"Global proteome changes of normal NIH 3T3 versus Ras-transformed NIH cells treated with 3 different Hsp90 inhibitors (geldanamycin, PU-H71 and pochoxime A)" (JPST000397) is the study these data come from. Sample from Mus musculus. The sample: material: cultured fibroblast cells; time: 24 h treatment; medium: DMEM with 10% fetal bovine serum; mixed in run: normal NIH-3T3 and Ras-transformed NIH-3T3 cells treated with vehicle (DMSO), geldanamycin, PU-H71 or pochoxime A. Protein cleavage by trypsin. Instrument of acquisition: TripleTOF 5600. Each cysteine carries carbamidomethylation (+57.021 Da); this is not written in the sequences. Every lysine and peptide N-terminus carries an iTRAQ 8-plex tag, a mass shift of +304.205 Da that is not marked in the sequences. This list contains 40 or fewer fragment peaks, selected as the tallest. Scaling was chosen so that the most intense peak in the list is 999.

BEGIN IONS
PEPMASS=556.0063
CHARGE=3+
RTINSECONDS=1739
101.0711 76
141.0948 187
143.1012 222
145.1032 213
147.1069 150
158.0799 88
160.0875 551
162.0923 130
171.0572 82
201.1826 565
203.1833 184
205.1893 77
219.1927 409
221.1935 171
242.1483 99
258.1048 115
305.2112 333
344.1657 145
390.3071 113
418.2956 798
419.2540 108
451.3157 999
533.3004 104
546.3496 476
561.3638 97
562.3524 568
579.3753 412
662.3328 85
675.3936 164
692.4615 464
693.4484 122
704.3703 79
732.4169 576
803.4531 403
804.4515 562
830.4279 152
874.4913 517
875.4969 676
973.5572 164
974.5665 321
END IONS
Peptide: IQEGAAVLQK via the M+1 peak
P(correct): 90%
Close rivals: none in contention
Molecular formula: C60[13C]14H129N19[15N]2O21; Calculated mass: 1664.0082 Da; Matched intensity: 66%; Bonds covered: 9 of 9; Measured neutral mass: 1664.997 Da (M+1 peak)
Assigned peaks: 451.3157 y_1, 418.2956 b_1, 875.4969 b_6 isotope, 732.4169 b_4, 562.3524 y_2-NH3, 804.4515 b_5 isotope, 874.4913 b_6, 546.3496 b_2, 692.4615 y_3, 579.3753 y_2, 803.4531 b_5, 305.2112 cleaved tag, 974.5665 b_7 isotope, 675.3936 b_3, 973.5572 b_7, 242.1483 int LQ, 561.3638 y_2-H2O, 101.0711 Q immonium